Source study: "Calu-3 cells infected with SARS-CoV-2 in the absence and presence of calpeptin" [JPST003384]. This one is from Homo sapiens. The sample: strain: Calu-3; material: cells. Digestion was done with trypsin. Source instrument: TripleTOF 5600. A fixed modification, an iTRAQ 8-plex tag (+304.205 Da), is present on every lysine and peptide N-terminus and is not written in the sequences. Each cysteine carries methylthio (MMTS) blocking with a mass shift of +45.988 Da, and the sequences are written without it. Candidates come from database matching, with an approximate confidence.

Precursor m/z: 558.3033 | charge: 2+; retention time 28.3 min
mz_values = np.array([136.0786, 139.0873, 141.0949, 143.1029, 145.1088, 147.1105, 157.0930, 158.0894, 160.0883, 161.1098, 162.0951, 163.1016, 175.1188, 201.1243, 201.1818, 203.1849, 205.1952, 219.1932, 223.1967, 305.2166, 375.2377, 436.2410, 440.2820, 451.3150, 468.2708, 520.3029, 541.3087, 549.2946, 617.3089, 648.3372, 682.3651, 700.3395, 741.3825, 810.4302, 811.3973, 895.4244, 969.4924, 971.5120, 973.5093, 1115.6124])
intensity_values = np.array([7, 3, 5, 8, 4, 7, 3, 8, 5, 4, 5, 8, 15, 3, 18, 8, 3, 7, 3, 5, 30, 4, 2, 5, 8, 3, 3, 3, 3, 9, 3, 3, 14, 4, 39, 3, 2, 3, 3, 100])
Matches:
1) YGTDLSR | 70%
Measured neutral mass: 1114.592 Da
Peak annotations: immonium Y at 136.08, y1-17 at 158.09, y1 at 175.12, cleaved tag at 305.22, y3 at 375.24, a1 at 440.28, b1 at 468.27, precursor-18^2 at 549.29, y6 at 648.34, b4 at 741.38, precursor at 1115.61